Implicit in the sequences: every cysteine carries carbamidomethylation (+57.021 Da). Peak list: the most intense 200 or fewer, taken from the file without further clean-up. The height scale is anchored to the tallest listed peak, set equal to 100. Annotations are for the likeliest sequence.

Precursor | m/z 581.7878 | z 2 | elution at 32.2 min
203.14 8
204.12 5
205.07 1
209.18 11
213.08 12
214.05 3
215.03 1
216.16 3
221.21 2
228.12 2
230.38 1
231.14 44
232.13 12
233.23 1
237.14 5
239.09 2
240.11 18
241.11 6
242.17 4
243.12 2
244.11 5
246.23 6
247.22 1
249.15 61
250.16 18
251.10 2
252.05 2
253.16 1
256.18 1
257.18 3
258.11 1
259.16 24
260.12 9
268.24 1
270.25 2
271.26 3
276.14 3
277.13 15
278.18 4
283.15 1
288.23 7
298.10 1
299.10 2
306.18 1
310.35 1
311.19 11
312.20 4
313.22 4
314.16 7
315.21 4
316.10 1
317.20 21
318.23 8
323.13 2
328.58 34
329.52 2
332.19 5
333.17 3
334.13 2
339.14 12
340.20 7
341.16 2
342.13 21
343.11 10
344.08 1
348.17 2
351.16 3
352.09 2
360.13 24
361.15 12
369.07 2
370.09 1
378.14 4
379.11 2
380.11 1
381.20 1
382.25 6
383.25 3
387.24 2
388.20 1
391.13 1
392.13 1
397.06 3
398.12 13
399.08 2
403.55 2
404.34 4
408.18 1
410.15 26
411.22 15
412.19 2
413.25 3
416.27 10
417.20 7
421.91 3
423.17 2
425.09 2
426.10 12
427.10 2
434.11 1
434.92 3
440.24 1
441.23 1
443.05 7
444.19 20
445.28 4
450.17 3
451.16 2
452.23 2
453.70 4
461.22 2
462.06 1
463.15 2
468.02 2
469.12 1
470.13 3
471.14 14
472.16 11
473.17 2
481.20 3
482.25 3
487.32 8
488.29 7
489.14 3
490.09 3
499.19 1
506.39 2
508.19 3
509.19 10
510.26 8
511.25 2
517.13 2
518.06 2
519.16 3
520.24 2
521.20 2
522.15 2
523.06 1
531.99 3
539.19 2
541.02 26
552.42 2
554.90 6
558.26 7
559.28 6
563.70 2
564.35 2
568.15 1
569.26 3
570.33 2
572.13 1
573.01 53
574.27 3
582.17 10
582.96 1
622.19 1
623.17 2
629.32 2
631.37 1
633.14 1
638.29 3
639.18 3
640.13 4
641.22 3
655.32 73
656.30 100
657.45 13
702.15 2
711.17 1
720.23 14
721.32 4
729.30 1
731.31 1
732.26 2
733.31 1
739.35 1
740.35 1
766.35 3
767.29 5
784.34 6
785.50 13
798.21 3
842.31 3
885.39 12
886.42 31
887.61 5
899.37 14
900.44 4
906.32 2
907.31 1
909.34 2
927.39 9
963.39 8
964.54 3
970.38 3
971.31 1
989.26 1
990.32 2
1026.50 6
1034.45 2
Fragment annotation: 240.11 [b3-NH3], 288.23 [y2], 387.24 [y3], 426.10 [b4-NH3 or y4-H2O], 443.05 [b4], 444.19 [y4], 445.28 [y4+i], 720.23 [y6], 721.32 [y6+i], 963.39 [y8], 964.54 [y8+i], 970.38 [b9-H2O], 971.31 [b9-H2O+i], 1034.45 [y9]
Candidate: QAGWM[Oxidation]EGVIR
Confidence: 90%
Elemental formula: C50H79N15O15S; Monoisotopic mass: 1161.5601 Da; Mass error: +0.8 ppm; Share of listed intensity explained: 8%; Backbone bonds with an ion: 6 of 9; From protein: Urease subunit beta (ureB, P71035); Organism: Bacillus subtilis; Neutral mass: 1161.561 Da

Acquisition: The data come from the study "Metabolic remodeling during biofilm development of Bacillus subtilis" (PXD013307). Organism of origin: Bacillus subtilis subsp. subtilis NCIB 3610 = ATCC 6051 = DSM 10. Conditions of this sample: strain: NCIB 3610; material: pellicle biofilm cells; time: 28 h. Digestion was done with trypsin. The fragments were produced by HCD. Expect fragment mass errors of up to 0.5 m/z.